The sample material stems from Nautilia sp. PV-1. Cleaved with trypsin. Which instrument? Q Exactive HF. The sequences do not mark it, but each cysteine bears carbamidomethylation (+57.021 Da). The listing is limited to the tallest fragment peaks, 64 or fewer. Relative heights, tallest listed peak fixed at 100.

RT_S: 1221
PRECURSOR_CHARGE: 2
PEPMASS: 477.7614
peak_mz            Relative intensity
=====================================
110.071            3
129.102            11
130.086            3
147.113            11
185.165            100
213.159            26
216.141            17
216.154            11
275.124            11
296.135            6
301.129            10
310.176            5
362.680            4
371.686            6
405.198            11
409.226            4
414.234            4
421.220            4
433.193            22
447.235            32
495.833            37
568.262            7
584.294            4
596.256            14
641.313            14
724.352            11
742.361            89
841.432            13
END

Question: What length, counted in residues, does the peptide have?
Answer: It contains 8 residues.

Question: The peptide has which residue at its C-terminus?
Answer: It is lysine (K).

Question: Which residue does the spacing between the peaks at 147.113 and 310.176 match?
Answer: Delta = 163.063; match: tyrosine (Y) (residue mass 163.063).

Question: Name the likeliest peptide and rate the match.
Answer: LVTGHHYK
Match probability: 99%
Competing matches: n/a

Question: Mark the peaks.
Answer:
  110.071 immonium H
  129.102 y1-H2O
  130.086 y1-NH3
  147.113 y1
  185.165 a2
  213.159 b2
  275.124 HH internal
  296.135 TGH internal
  301.129 HY internal
  310.176 y2
  362.680 y6-H2O++
  371.686 y6++
  421.220 y7++
  433.193 TGHH internal
  447.235 y3
  584.294 y4
  641.313 y5
  724.352 y6-H2O
  742.361 y6
  841.432 y7